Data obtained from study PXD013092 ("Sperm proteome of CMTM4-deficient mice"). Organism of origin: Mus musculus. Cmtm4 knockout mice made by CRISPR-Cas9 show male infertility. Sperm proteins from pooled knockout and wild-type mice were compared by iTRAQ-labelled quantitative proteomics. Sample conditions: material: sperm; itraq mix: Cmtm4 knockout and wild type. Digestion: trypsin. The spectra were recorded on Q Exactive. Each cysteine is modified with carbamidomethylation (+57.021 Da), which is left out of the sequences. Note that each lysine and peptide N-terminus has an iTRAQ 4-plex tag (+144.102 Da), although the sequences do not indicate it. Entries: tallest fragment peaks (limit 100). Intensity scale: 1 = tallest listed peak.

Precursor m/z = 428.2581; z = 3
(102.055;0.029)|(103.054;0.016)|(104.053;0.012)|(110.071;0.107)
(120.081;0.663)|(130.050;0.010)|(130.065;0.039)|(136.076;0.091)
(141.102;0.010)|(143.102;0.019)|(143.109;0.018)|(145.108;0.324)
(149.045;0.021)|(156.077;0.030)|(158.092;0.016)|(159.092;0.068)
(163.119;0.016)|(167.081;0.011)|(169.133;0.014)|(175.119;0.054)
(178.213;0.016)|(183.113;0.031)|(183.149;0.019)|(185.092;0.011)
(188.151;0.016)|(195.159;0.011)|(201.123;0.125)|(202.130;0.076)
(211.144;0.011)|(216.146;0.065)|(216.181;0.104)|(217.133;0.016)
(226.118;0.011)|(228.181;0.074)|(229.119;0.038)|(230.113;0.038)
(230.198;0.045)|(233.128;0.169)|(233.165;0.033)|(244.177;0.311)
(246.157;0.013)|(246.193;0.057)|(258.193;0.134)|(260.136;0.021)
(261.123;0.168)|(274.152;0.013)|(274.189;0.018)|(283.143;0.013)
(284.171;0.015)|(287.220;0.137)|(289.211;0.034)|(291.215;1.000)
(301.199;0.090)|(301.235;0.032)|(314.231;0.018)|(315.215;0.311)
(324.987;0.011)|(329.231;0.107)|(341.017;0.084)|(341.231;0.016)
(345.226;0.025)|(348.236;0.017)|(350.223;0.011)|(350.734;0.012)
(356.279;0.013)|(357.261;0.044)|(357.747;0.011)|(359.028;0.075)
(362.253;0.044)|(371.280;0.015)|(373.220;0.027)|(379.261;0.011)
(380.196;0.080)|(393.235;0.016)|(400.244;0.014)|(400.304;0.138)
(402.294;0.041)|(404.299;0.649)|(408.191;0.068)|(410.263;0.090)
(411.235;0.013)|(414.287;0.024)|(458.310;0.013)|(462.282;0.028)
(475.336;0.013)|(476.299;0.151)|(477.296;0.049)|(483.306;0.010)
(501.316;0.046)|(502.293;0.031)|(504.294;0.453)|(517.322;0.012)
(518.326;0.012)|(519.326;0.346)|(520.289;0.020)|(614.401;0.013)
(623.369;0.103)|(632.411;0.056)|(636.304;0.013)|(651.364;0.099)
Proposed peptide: VPYFIDLK (confidence 0.99)
PTMs: only the fixed ones
Chemical formula: C58[13C]6H99N11[15N]2O14
Error: -4.0 ppm
Explained intensity: 63%
From protein: Lysophosphatidylserine lipase ABHD12 (Abhd12, Q99LR1)
Residues: 108-115
Peaks accounted for:
* 120.08 = F immonium
* 136.08 = Y immonium
* 145.11 = cleaved tag
* 201.12 = internal ID-CO
* 216.18 = a1
* 229.12 = internal ID
* 233.13 = internal PY-CO
* 244.18 = b1
* 261.12 = internal PY
* 274.19 = y1-NH3
* 291.22 = y1
* 341.23 = b2
* 404.30 = y2
* 408.19 = internal PYF
* 476.30 = a3
* 501.32 = y3-H2O
* 504.29 = b3
* 519.33 = y3
* 614.40 = y4-H2O
* 623.37 = a4
* 632.41 = y4
* 636.30 = internal PYFID
* 651.36 = b4